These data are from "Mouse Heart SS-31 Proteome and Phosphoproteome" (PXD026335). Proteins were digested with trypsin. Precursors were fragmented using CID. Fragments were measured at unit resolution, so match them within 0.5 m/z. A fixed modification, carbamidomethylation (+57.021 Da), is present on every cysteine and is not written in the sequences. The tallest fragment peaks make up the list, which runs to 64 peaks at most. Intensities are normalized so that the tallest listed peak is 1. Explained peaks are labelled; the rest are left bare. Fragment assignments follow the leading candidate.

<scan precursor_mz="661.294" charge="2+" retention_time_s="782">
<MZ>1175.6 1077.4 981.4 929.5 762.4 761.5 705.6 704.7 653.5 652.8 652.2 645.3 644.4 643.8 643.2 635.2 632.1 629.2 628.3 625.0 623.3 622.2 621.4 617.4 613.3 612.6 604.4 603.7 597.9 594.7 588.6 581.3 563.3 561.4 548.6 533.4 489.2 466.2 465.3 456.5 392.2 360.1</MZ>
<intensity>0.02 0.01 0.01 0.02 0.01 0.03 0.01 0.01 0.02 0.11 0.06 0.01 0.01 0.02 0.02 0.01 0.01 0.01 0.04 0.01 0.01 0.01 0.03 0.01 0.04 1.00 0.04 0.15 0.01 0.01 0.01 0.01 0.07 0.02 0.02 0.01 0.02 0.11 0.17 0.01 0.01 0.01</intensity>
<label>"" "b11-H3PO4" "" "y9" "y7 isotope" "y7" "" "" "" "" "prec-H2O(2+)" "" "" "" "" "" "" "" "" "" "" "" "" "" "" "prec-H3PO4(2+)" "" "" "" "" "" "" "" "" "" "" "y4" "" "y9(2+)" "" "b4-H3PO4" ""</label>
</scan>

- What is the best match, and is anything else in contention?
  [-17.0265]-QNS[+79.9663]PAGSKENVK
ID confidence: secure
Alternatives: none in contention

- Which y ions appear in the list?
  y4, y7 and y9.

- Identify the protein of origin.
  Ataxin-2 (Atxn2, O70305), residues 725 to 736.

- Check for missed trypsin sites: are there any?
  The chain stayed uncut after K8, which makes 1.